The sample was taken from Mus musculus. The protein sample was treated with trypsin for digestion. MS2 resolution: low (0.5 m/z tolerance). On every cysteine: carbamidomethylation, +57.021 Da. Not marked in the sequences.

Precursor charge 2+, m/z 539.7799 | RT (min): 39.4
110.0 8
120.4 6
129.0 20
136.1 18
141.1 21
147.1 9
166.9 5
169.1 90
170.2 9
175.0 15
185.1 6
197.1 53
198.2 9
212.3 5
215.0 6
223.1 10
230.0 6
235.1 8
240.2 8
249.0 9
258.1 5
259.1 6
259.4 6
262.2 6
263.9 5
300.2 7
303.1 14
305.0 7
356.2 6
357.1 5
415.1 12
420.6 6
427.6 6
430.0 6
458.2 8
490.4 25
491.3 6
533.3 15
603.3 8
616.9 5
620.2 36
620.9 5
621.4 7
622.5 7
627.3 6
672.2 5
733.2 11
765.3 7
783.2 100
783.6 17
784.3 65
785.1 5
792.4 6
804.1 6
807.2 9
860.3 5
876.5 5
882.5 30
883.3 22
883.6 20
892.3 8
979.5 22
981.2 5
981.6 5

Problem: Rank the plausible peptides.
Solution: VPVYSTEQR
Estimated confidence: near certain
Other possibilities: none found

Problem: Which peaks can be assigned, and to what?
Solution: y1 at 175.0, y2 at 303.1, y4 at 533.3, y5 at 620.2, y6 at 783.2, y7 at 882.5, y8 at 979.5, y8++ at 490.4, b2 at 197.1, y3-NH3 at 415.1, y5-NH3 at 603.3, y6-H2O at 765.3, a2 at 169.1, imm Y at 136.1